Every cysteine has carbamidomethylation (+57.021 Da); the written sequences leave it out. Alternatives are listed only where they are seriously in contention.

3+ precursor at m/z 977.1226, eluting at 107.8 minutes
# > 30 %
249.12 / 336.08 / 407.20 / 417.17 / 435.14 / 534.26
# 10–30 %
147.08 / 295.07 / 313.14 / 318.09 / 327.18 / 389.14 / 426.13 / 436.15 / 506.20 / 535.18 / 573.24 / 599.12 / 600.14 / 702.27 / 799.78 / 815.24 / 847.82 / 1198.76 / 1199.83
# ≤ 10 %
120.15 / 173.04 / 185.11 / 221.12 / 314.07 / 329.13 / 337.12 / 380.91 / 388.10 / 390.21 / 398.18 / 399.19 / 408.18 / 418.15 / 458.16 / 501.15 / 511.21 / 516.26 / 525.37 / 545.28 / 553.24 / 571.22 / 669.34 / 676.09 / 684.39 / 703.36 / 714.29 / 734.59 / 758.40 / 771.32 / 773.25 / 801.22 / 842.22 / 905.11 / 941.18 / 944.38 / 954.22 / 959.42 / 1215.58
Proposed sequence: [Gln->pyro-Glu]-QHSVVPSQIFELEDGTSSYKDFAM[Oxidation]SK
Certainty: 90%
Mods: cyclisation to pyroglutamate on the N-terminus and oxidation on M24 | Calculated monoisotopic mass: 2928.3488 Da | Share of listed intensity explained: 57% | Backbone bonds with an ion: 10 of 25 | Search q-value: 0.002 | Protein match: Heterogeneous nuclear ribonucleoprotein L-like (Hnrnpll, Q921F4) | Protein positions: 458-483 | Precursor neutral mass: 2928.346 Da | Residues the ladder does not order: Q1-H2, P6-I9, F10-E11, L12-D14, G15-K20, F22-S25
Annotation: 435.14 (b4) | 417.17 (b4-H2O) | 534.26 (b5) | 407.20 (a4) | 336.08 (b3) | 249.12 (b2) | 506.20 (a5) | 436.15 (b4+i) | 318.09 (b3-H2O) | 147.08 (y1) | 535.18 (b5+i) | 1198.76 (y21(2+)) | 599.12 (y5) | 847.82 (y15(2+)) | 959.42 (b9) | 221.12 (a2) | 714.29 (y6) | 120.15 (F immonium) | 516.26 (b5-H2O) | 669.34 (y12(2+))

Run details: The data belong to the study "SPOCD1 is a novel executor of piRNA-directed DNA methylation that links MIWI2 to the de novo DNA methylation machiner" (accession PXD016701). Biological source: Mus musculus. The study asks how the piRNA-guided protein MIWI2 directs de novo DNA methylation of young transposable elements in male foetal germ cells. Anti-HA affinity purifications from foetal testes of mice carrying HA-tagged SPOCD1 were compared with the same purification from wild-type testes to find SPOCD1-associated proteins, with lysates treated with benzonase. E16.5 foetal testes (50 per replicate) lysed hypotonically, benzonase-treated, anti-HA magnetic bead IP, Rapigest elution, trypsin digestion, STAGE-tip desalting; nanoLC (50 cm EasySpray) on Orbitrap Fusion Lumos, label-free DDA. Conditions of this sample: material: foetal testis; time: embryonic day 16.5; genotype: Spocd1 HA-tagged (Spocd1HA/+); treatment: benzonase; extract: anti-HA immunoprecipitation. Proteins were cut into peptides with trypsin. Spectra from Orbitrap Fusion Lumos, fragmentation method HCD. MS2 resolution: low (0.5 m/z tolerance).